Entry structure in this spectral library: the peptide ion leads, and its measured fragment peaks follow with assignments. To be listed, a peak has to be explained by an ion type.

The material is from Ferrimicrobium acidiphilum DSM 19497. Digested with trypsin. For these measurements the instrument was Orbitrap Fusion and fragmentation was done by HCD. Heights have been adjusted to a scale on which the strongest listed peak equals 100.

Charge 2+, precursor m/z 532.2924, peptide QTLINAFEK
mass=120.081, height=11 "Imm-F"; mass=129.102, height=6 "y1-H2O"; mass=130.086, height=9 "y1-NH3"; mass=147.113, height=15 "y1";
mass=202.119, height=7 "a2"; mass=212.103, height=16 "b2-H2O"; mass=213.087, height=8 "b2-NH3"; mass=230.114, height=9 "b2";
mass=258.145, height=10 "y2-H2O"; mass=276.157, height=14 "y2"; mass=277.118, height=6 "internal FE"; mass=325.189, height=8 "b3-H2O";
mass=333.156, height=6 "internal NAF"; mass=423.225, height=21 "y3"; mass=462.200, height=6 "internal NAFE"; mass=494.263, height=26 "y4";
mass=523.290, height=100 "prec-H2O++"; mass=552.314, height=6 "b5-H2O"; mass=591.281, height=14 "y5-NH3"; mass=608.306, height=88 "y5";
mass=623.353, height=17 "b6-H2O"; mass=624.343, height=10 "b6-NH3"; mass=721.391, height=66 "y6"; mass=770.430, height=12 "b7-H2O";
mass=834.478, height=44 "y7"; mass=899.462, height=13 "b8-H2O"; mass=935.525, height=16 "y8"
P(correct): 0.99

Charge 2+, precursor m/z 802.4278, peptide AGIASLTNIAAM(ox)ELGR
mass=232.141, height=19 "y2"; mass=242.150, height=41 "b3"; mass=313.188, height=12 "b4"; mass=382.209, height=16 "b5-H2O";
mass=400.220, height=14 "b5"; mass=474.265, height=10 "y4"; mass=485.310, height=10 "a6"; mass=495.292, height=10 "b6-H2O";
mass=513.305, height=9 "b6"; mass=596.339, height=9 "b7-H2O"; mass=621.308, height=12 "y5"; mass=628.347, height=17 "y6-CH4SO";
mass=692.344, height=37 "y6"; mass=699.382, height=45 "y7-CH4SO"; mass=763.379, height=97 "y7"; mass=812.463, height=10 "y8-CH4SO";
mass=876.465, height=31 "y8"; mass=926.507, height=31 "y9-CH4SO"; mass=990.497, height=62 "y9"; mass=1027.557, height=53 "y10-CH4SO";
mass=1091.556, height=100 "y10"; mass=1140.636, height=13 "y11-CH4SO"; mass=1204.638, height=28 "y11"; mass=1227.672, height=24 "y12-CH4SO";
mass=1228.674, height=24 "y12-CH4SO 13C"; mass=1274.650, height=11 "y12-NH3"; mass=1291.671, height=52 "y12"; mass=1292.672, height=53 "y12 13C";
mass=1362.706, height=17 "y13"; mass=1363.709, height=21 "y13 13C"
P(correct): 0.99

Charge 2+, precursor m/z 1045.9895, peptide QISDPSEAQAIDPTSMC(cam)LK
mass=201.123, height=11 "internal IS"; mass=214.155, height=24 "a2"; mass=420.229, height=14 "y3"; mass=426.202, height=14 "b4-H2O";
mass=444.211, height=10 "b4"; mass=551.258, height=9 "y4"; mass=739.335, height=9 "y6"; mass=824.387, height=12 "y15++";
mass=824.887, height=15 "y15++ 13C"; mass=836.403, height=100 "y7"; mass=951.430, height=62 "y8"; mass=1010.435, height=16 "b10-NH3";
mass=1036.986, height=14 "prec-H2O++"; mass=1037.493, height=26 "prec-NH3++"; mass=1064.520, height=25 "y9"; mass=1135.552, height=38 "y10";
mass=1237.569, height=10 "b12-H2O"; mass=1246.587, height=15 "y11-NH3"; mass=1263.606, height=12 "y11"; mass=1334.636, height=28 "y12";
mass=1647.779, height=39 "y15"; mass=1849.848, height=19 "y17"
P(correct): 0.99